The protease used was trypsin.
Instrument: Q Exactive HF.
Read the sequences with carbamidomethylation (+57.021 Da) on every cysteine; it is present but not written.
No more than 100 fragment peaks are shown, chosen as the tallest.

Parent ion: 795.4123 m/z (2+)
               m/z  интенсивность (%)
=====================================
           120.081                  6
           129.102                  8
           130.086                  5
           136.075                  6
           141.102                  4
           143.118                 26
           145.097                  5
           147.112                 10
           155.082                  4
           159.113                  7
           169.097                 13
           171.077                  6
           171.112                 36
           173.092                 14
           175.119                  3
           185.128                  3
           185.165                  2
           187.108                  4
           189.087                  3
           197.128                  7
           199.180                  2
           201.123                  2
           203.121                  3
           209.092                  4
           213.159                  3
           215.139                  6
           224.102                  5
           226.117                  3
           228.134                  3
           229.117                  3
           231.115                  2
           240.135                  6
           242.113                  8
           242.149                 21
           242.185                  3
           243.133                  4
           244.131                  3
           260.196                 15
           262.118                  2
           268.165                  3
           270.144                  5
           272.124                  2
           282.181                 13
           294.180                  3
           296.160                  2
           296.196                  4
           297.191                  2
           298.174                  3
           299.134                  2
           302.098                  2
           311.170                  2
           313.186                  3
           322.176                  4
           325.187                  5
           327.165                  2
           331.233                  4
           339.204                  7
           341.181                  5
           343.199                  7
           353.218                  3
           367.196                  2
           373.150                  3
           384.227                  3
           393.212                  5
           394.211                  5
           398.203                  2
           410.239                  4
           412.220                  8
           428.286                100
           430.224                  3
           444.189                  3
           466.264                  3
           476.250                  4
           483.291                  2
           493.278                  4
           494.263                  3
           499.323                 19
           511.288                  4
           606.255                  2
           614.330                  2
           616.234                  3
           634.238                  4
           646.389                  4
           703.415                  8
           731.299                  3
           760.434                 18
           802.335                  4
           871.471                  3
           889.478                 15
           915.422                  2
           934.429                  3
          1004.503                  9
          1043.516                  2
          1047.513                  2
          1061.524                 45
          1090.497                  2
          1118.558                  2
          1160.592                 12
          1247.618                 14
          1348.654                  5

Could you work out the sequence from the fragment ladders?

The precursor has m/z 795.4123 and charge 2+, which gives a neutral mass of 1588.810 Da.

The y ions, taken from the C-terminus, build up from water plus a proton (19.018):
y1 147.112: +128.094 = K
y2 260.196: +113.084 = L/I
y3 331.233: +71.037 = A
y4 428.286: +97.053 = P
y5 499.323: +71.037 = A
y6 646.389: +147.066 = F
y7 703.415: +57.026 = G
y8 760.434: +57.019 = G
y9 889.478: +129.044 = E
y10 1004.503: +115.025 = D
y11 1061.524: +57.021 = G
y12 1160.592: +99.068 = V
y13 1247.618: +87.026 = S
From: last y ion; to: whole peptide (MH+); difference: 342.20 = a gap that could be R + W

b ions, from the N-terminus, starting at a proton (1.007):
b2 171.112: +170.105 = a gap that could be A + V, or G + L/I
b3 242.149: +71.037 = A
b4 343.199: +101.050 = T
b5 430.224: +87.025 = S

So far the sequence reads [gap 170.105]ATSVGDEGGFAPALK, with masses in place of the unread parts. Leu and Ile weigh the same, so both are written L.

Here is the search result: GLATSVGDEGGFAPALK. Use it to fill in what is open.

170.105: GL, 170.106 by calculation
Its calculated mass is 1588.810 Da, and the precursor gives 1588.810.

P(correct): 99%
Ion assignments: 147.112 (y1); 260.196 (y2); 331.233 (y3); 428.286 (y4); 499.323 (y5); 646.389 (y6); 703.415 (y7); 760.434 (y8); 889.478 (y9); 1004.503 (y10); 1061.524 (y11); 1160.592 (y12); 1247.618 (y13); 171.112 (b2); 242.149 (b3); 343.199 (b4); 430.224 (b5); 129.102 (y1-H2O); 130.086 (y1-NH3); 242.185 (y2-H2O); 871.471 (y9-H2O); 1043.516 (y11-H2O); 325.187 (b4-H2O); 412.220 (b5-H2O); 511.288 (b6-H2O); 143.118 (a2); 141.102 (internal-AP-CO); 145.097 (internal-AT-CO); 155.082 (internal-AT-H2O); 159.113 (internal-SV-CO); 169.097 (internal-AP); 171.077 (internal-TS-H2O); 173.092 (internal-AT); 185.128 (internal-LA); 187.108 (internal-SV); 189.087 (internal-TS); 226.117 (internal-SVG-H2O); 240.135 (internal-APA); 244.131 (internal-SVG); 262.118 (internal-GGF); 272.124 (internal-VGD); 282.181 (internal-PAL); 302.098 (internal-GDE); 353.218 (internal-APAL); 120.081 (imm(F))